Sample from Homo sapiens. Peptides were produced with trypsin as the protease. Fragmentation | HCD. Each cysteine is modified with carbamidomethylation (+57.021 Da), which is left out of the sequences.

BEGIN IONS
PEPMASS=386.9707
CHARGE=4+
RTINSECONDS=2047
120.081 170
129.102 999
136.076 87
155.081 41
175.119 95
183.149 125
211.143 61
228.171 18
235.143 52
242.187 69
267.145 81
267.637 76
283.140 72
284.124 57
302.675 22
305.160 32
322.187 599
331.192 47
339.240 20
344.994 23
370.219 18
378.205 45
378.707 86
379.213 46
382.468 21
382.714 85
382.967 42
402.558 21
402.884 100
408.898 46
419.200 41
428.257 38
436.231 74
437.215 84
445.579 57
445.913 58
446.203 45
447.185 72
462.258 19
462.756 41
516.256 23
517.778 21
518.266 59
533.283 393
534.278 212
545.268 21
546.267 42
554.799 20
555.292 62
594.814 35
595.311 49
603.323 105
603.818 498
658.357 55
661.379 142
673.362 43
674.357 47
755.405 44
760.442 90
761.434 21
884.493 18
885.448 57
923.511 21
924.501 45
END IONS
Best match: PLKPGQ[+0.9840]YVKPNFR (0.99)
Elemental formula: C73H113N19O18 | Precursor mass error: +1.7 ppm | Share of listed intensity explained: 58% | Bond coverage: 10 of 12 | Observed mass: 1543.854 Da | Order not shown by the fragments: P1-L2, G5-Q6
Fragment assignments:
y1 175.119
y2 322.187
y3 436.231
y4 533.283
y4^2+ 267.145
y5 661.379
y5^2+ 331.192
y6 760.442
y7 923.511
y7^2+ 462.258
y9^2+ 555.292
y10^2+ 603.818
y10^3+ 402.884
y11^3+ 445.579
b2 211.143
b3 339.240
b8 884.493
y2-17 305.160
y3-17 419.200
y4-17 516.256
y8-17^2+ 518.266
y10-17^2+ 595.311
b6-18^2+ 302.675
a2 183.149
precursor-18^4+ 382.468
precursor-17^4+ 382.714
PG internal 155.081
VK internal 228.171
LK internal 242.187
PGQ[+0.9840] internal 284.124
PGQ[+0.9840]Y internal 447.185
immonium F 120.081
immonium Y 136.076
precursor-17^4+ M+1 382.967
y11^3+ M+1 445.913